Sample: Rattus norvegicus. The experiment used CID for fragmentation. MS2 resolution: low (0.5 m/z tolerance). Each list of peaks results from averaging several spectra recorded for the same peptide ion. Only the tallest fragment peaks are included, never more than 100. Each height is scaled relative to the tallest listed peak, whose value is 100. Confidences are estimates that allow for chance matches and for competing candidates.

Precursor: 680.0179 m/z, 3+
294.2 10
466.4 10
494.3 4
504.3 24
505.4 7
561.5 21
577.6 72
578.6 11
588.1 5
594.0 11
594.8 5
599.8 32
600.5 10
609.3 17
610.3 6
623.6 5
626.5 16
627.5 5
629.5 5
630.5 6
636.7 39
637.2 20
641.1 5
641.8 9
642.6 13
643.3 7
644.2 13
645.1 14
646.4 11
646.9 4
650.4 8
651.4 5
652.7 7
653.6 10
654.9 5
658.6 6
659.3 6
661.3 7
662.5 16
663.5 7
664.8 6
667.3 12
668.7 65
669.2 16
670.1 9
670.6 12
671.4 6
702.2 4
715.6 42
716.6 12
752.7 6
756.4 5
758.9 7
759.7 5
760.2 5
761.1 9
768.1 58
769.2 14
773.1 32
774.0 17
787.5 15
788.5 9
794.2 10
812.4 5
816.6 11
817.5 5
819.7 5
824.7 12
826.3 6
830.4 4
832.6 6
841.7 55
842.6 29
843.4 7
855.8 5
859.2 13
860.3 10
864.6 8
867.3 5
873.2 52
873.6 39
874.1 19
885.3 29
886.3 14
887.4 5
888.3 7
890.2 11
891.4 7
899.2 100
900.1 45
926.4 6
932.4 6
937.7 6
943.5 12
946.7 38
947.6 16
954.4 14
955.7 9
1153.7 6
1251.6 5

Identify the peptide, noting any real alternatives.
LQDHDFEPLRPGEPIFK
Confidence in the match: near certain, 99%

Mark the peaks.
y2	294.2
b4	494.3
y4	504.3
y4 M+1	505.4
y14+++	561.5
y10++	577.6
y15+++	599.8
b5	609.3
b5 M+1	610.3
b10++	626.5
y11++	641.8
y12++	715.6
b6	756.4
b13++	768.1
y13++	773.1
y7	787.5
y7 M+1	788.5
b14++	816.6
y14++	841.7
b7-H2O	867.3
b15++	873.2
b7	885.3
b7 M+1	886.3
y15++	899.2
y8	943.5
b16++	946.7
y10	1153.7
b10	1251.6

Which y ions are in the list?
y2, y4, y7, y8, y10, y11, y12, y13, y14 and y15.

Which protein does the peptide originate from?
N-acyl-aromatic-L-amino acid amidohydrolase (carboxylate-forming) (Acy3, Q5M876), residues 247 to 263.